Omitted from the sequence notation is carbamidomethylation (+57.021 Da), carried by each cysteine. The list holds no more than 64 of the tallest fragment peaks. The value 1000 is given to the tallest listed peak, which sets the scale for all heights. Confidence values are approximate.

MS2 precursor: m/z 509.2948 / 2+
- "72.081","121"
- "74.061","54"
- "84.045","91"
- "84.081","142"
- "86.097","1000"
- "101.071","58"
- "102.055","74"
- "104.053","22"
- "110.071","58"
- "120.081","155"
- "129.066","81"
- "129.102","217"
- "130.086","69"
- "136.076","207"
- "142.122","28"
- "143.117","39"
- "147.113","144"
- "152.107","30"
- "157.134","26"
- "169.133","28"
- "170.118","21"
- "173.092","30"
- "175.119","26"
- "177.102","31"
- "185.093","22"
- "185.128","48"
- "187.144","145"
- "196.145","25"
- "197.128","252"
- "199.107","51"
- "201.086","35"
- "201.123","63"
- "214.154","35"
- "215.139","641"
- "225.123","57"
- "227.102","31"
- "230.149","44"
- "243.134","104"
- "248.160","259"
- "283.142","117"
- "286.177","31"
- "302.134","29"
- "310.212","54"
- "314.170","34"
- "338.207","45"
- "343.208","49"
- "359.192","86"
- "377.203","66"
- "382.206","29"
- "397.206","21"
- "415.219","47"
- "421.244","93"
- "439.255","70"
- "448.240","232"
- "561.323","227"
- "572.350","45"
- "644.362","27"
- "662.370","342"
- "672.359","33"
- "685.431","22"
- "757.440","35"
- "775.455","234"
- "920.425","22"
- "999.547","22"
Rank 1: Q(+0.98)ILTLAETK (near certain)
Modifications: deamidation on Q1; Mass error: -0.3 ppm; Bond coverage: 7 of 8; Order not shown by the fragments: Q1-I2
Assigned peaks:
| m/z | ion |
|---|---|
| 74.061 | immonium T |
| 84.045 | immonium E-H2O |
| 84.081 | immonium K-NH3 |
| 86.097 | immonium L/I |
| 102.055 | a_1 |
| 129.102 | y_1-H2O |
| 130.086 | y_1-NH3 |
| 147.113 | y_1 |
| 157.134 | internal LA-CO |
| 173.092 | internal AE-CO |
| 185.128 | internal LA |
| 201.086 | internal AE |
| 215.139 | a_2 |
| 225.123 | b_2-H2O |
| 230.149 | y_2-H2O |
| 243.134 | b_2 |
| 248.160 | y_2 |
| 286.177 | internal TLA |
| 302.134 | internal AET |
| 314.170 | internal LAE |
| 338.207 | b_3-H2O |
| 359.192 | y_3-H2O |
| 377.203 | y_3 |
| 415.219 | internal TLAE |
| 439.255 | b_4-H2O |
| 448.240 | y_4 |
| 561.323 | y_5 |
| 644.362 | y_6-H2O |
| 662.370 | y_6 |
| 757.440 | y_7-H2O |
| 775.455 | y_7 |

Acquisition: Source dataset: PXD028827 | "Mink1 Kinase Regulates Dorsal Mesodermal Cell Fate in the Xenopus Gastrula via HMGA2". The sample is from Xenopus tropicalis. Recorded for this sample: material: whole embryo lysate, soluble fraction; genotype: mink1 crispant; treatment: Cas9 with mink1 sgRNA injection; time: stage 10. Spectrometer: LTQ Orbitrap Elite.